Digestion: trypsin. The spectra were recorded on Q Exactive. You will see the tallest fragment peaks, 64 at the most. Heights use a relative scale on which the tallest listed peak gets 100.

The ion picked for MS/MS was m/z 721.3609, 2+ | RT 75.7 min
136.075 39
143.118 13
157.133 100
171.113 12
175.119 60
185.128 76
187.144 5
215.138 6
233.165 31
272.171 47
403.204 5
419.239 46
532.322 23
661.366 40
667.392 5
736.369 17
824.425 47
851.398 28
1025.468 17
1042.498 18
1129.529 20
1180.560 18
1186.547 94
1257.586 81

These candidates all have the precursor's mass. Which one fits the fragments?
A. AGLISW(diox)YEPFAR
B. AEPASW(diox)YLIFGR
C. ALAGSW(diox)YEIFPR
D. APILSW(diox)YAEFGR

C; ALAGSW(diox)YEIFPR.

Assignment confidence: high, 90%
Peak annotations:
157.133	a2
1186.547	y9
1257.586	y10
185.128	b2
175.119	y1
824.425	y6
272.171	y2
419.239	y3
661.366	y5
136.075	immonium Y
532.322	y4
1129.529	y8
1042.498	y7
1025.468	y7-NH3